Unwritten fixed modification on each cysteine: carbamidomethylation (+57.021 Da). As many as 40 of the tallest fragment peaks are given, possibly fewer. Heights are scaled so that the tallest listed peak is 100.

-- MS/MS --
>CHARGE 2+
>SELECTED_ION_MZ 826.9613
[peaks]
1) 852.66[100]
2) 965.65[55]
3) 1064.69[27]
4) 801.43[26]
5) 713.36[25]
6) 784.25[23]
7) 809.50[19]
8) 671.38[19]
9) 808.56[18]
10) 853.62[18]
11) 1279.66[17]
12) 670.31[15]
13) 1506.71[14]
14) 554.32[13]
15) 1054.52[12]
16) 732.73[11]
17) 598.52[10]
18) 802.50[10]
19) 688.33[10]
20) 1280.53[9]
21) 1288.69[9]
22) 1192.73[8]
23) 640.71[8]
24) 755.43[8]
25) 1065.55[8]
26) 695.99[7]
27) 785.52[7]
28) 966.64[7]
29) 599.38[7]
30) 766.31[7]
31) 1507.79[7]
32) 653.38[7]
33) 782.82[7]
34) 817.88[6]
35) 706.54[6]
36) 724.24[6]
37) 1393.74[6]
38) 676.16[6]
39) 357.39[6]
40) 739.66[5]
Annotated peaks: 599.38 -> y5 | 755.43 -> y6 | 852.66 -> y7 | 965.65 -> y8 | 1064.69 -> y9 | 1192.73 -> y11 | 1279.66 -> y12 | 676.16 -> y13²⁺ | 688.33 -> b8 | 801.43 -> b9 | 1054.52 -> b11 | 1393.74 -> b14 | 1506.71 -> b15 | 670.31 -> b8-H2O | 671.38 -> b8-NH3 | 640.71 -> y12²⁺ or b13²⁺ | 817.88 -> precursor-H2O²⁺ | 802.50 -> b9 iso1 | 853.62 -> y7 iso1 | 966.64 -> y8 iso1 | 1065.55 -> y9 iso1 | 1280.53 -> y12 iso1 | 1507.79 -> b15 iso1
Plausible peptides: {"GMNASGAVIPRPEILK": "99%"}
Calculated mass: 1651.9080 Da
Error: +0.1 ppm
Intensity explained: 68%
Cleavages seen: 10 of 15
Observed mass: 1651.908 Da

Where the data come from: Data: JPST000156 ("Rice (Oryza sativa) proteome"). Taxon: Oryza sativa. Sample details: material: undifferentiated cultured cells; extract: tryptic digest. Cleaved with trypsin. Run on LTQ Orbitrap. MS2 resolution: low (0.5 m/z tolerance).